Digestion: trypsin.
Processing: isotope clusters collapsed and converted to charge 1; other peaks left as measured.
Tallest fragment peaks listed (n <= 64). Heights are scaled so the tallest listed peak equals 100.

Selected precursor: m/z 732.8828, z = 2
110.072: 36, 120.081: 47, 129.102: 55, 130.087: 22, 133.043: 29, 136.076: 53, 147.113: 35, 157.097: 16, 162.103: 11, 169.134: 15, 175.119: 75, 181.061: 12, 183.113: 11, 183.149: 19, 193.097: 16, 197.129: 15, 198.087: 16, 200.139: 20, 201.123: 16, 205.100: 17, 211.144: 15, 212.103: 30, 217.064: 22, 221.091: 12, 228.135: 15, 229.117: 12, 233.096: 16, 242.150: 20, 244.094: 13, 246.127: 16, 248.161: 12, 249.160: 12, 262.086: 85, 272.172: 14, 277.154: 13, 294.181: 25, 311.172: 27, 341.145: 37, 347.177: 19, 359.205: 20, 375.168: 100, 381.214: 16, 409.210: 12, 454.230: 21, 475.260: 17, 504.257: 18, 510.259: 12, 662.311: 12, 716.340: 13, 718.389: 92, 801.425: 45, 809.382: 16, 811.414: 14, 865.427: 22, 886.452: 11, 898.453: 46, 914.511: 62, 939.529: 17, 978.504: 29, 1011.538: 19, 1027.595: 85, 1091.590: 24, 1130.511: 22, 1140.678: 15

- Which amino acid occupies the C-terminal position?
  Lysine, written K.

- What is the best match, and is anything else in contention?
  * LPNEISTTVESFK, 99%

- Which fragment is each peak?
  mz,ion
147.113,y(1)
294.181,y(2)
381.214,y(3)
510.259,y(4)
811.414,y(7)
898.453,y(8)
1011.538,y(9)
211.144,b(2)
454.230,b(4)
129.102,y(1)-H2O
130.087,y(1)-NH3
277.154,y(2)-NH3
347.177,y(6)-NH3^2+
183.149,a(2)
120.081,imm F

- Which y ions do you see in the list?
  y1, y2, y3, y4, y7, y8 and y9.

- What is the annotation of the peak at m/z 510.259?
  It is y(4) at m/z 510.259: the last 4 residues (ESFK), charge 1+.